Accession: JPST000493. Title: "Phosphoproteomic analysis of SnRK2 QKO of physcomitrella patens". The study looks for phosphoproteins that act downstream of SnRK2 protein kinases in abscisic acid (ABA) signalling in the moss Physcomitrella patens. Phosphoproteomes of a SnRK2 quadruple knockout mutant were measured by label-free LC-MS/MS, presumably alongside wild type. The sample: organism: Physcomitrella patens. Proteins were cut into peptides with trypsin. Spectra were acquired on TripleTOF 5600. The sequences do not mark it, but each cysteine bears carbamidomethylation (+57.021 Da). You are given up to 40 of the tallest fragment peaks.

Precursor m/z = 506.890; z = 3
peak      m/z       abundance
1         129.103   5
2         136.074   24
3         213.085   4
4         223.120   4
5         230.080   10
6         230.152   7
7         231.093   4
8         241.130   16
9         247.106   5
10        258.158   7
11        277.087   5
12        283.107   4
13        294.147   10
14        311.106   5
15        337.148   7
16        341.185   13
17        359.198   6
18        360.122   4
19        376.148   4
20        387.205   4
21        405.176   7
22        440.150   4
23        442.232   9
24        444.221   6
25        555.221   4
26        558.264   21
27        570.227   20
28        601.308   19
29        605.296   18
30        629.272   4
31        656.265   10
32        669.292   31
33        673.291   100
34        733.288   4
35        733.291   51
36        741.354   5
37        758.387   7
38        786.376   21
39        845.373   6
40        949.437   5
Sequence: TREGNDLYM[Oxidation]EM[Oxidation]K
Probability correct: 99%
Modified residues: oxidation on M9 and oxidation on M11
Calculated mass: 1517.6490 Da
Matched intensity: 71%
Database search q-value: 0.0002
Order not shown by the fragments: T1-R2, E3-G4, M9-E10, M11-K12
Peak annotations: 129.103 [y1-H2O]; 136.074 [imm. Y]; 230.152 [y2-CH4SO]; 241.130 [b2-NH3]; 258.158 [b2]; 277.087 [internal M[Oxidation]E]; 294.147 [y2]; 311.106 [internal YM[Oxidation]]; 337.148 [b6(2+)]; 440.150 [internal YM[Oxidation]E]; 444.221 [b4]; 558.264 [b5]; 570.227 [y4]; 656.265 [b6-NH3]; 669.292 [y5-CH4SO]; 673.291 [b6]; 733.291 [y5]; 786.376 [b7]; 949.437 [b8]